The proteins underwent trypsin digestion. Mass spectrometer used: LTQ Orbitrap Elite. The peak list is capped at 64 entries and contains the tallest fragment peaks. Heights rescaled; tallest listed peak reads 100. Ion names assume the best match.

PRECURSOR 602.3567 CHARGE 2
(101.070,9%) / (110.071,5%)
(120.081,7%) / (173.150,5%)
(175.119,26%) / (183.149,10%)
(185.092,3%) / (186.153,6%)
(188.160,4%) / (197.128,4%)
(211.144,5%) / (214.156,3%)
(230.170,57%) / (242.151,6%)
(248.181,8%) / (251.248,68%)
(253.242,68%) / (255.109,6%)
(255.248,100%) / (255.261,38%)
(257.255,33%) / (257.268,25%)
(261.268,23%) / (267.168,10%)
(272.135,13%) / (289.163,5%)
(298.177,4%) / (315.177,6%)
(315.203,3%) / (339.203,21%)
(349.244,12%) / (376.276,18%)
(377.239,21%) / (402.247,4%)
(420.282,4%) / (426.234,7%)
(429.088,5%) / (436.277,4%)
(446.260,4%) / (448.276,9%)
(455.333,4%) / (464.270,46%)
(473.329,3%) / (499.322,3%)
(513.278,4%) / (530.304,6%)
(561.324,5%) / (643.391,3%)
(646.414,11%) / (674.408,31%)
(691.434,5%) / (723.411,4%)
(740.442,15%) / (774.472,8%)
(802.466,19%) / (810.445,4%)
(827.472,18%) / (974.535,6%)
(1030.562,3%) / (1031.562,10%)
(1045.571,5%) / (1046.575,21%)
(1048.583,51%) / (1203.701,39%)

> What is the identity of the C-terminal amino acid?
Arginine (R)

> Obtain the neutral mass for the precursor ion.
1202.699 Da, found by subtracting 1.00728 from the m/z and multiplying the difference by 2.

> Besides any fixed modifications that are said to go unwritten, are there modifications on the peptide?
Yes, the peptide bears a TMT 6/10/11-plex tag on the N-terminus.

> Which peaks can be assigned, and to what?
ion	m/z
y1	175.119
y2	289.163
y3	402.247
y4	530.304
y5	643.391
y6	740.442
y7	827.472
b1	377.239
b2	464.270
b3	561.324
b4	674.408
b5	802.466
y2-NH3	272.135
y4-NH3	513.278
y6-NH3	723.411
y7-NH3	810.445
b2-H2O	446.260
a1	349.244
a2	436.277
a4	646.414
a5	774.472
prec	1203.701
SPI internal	298.177
PIQ internal	339.203
SPIQ internal	426.234
imm(Q)	101.070
imm(F)	120.081
tag ion	230.170

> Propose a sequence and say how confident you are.
* [TMT6plex]-FSPIQINR 0.99